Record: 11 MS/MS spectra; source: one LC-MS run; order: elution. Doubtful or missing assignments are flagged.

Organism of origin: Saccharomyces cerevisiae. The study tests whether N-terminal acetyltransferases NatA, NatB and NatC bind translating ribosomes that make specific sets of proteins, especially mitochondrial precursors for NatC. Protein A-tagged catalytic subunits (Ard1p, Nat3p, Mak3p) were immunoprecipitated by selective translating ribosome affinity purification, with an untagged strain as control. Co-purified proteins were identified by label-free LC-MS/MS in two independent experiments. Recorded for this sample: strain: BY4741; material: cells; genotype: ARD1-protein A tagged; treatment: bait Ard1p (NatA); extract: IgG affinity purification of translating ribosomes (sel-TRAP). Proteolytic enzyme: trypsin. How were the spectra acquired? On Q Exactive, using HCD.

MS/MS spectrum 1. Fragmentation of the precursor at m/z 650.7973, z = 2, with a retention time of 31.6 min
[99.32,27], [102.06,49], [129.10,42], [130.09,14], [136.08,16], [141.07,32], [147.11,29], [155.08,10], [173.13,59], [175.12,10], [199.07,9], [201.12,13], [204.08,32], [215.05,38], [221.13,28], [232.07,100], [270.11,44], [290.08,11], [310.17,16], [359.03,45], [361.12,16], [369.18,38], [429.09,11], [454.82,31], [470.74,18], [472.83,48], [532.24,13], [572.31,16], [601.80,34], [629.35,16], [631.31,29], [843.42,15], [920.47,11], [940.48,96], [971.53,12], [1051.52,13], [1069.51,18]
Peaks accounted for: none
Rank 1: unidentified

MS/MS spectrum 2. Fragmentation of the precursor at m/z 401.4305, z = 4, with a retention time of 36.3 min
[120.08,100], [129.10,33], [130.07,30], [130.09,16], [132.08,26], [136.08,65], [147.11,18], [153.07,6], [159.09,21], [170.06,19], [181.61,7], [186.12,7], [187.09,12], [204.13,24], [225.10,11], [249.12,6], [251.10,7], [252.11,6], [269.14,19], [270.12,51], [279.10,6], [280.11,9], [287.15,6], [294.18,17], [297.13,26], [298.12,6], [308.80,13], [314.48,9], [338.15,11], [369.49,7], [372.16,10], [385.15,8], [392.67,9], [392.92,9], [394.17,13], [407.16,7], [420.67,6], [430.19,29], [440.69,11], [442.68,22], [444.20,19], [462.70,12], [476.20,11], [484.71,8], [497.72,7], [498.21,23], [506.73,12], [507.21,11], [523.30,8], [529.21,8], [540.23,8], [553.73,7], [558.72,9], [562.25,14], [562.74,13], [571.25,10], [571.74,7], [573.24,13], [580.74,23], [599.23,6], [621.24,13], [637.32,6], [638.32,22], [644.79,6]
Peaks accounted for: none
Rank 1: none found

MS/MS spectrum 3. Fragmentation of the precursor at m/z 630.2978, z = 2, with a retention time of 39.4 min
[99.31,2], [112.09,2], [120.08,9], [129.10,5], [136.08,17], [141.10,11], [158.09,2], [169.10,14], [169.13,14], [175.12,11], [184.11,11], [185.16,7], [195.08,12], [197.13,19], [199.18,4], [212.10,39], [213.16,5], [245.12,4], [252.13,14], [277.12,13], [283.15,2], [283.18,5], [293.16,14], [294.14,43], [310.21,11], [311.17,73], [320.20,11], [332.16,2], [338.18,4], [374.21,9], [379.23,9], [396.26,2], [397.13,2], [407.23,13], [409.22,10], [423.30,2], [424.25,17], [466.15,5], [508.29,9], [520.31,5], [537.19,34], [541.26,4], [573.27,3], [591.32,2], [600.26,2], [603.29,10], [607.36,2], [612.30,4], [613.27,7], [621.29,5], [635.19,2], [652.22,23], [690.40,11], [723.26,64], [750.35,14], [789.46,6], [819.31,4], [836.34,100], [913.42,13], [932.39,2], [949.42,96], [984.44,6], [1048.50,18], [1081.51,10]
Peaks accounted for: none
Rank 1: no confident match

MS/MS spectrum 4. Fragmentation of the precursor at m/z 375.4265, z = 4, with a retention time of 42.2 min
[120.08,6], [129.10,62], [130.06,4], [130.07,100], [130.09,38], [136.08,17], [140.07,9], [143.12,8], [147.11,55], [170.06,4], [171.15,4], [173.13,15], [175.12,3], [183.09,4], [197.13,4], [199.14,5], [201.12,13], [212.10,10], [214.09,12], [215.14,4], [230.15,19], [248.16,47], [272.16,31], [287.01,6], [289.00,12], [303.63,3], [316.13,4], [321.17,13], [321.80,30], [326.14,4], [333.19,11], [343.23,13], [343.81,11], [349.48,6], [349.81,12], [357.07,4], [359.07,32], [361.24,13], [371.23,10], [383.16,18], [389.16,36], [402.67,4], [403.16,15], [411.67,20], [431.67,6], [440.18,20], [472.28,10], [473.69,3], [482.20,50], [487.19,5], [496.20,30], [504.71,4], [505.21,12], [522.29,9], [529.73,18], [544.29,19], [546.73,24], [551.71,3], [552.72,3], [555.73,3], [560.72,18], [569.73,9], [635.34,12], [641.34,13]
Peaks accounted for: none
Rank 1: unidentified

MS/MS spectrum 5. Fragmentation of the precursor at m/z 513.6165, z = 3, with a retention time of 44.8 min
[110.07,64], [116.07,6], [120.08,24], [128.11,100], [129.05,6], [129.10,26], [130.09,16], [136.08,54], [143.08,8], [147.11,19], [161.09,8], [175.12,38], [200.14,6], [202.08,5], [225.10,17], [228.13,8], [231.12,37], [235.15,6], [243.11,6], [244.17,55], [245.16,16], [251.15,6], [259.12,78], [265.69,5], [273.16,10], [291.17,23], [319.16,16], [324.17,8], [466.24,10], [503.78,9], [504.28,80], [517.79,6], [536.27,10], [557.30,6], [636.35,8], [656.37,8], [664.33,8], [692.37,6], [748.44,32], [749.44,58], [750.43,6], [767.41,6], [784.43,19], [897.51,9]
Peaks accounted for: none
Rank 1: not identified

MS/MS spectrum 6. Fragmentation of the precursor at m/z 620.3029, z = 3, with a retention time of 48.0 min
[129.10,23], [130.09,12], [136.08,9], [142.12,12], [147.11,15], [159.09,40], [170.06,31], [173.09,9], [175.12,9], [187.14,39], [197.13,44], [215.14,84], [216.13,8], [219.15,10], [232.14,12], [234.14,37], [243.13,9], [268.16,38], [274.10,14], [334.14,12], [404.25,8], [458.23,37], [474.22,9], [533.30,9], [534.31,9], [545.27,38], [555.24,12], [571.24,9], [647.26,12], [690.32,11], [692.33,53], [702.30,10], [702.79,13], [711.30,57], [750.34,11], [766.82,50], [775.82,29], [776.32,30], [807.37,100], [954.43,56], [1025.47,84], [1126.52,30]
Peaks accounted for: none
Rank 1: unidentified

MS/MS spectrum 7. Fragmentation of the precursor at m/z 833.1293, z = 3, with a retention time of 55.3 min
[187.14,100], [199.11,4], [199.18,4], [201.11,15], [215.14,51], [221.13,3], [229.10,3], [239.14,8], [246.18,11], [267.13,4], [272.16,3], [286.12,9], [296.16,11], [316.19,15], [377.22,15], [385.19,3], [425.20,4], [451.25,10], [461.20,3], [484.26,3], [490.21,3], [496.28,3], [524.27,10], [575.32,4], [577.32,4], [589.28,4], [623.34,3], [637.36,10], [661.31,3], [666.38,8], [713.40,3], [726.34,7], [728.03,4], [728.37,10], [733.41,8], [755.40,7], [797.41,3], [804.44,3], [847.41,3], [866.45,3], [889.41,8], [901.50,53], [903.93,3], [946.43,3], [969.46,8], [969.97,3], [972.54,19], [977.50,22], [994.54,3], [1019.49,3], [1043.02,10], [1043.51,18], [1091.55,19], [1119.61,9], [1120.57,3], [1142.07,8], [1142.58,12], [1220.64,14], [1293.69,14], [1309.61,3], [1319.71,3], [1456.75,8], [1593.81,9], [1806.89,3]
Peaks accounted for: none
Rank 1: none found

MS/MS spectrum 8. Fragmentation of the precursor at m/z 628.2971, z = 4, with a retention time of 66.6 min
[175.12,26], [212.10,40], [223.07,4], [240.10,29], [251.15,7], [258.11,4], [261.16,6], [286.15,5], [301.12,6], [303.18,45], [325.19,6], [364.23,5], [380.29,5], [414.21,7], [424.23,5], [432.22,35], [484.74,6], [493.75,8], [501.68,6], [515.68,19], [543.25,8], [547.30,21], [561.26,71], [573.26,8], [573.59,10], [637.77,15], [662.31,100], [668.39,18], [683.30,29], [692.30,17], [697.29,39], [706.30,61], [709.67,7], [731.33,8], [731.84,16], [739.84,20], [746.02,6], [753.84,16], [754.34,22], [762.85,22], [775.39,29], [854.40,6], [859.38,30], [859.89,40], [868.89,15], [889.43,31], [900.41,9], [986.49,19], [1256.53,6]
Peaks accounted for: none
Rank 1: unassigned

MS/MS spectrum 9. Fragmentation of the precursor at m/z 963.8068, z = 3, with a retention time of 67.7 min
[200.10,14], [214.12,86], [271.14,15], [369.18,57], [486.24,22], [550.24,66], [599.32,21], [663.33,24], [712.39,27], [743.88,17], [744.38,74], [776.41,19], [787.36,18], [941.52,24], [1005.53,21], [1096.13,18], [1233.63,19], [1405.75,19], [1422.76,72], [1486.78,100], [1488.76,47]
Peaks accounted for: none
Rank 1: no confident match

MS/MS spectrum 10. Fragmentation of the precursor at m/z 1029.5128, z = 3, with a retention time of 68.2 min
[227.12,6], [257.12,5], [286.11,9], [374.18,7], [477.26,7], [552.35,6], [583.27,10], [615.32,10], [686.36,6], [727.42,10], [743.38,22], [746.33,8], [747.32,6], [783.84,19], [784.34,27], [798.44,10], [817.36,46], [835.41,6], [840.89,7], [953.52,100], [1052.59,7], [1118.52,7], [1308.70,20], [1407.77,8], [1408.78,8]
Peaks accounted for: none
Rank 1: unknown

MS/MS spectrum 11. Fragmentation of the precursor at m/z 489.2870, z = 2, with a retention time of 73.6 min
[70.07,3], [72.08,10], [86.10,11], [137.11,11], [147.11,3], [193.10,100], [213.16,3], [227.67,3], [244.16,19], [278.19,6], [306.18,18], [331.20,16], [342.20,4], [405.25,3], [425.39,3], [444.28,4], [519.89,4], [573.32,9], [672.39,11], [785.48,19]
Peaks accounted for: 147.11 (y1 +K) | 244.16 (y2 +P) | 331.20 (y3 +S) | 444.28 (y4 +L) | 70.07 (imm(P)) | 86.10 (imm(L/I))
Rank 1: SILYGLSPK
Confidence: likely
Competing matches: none in contention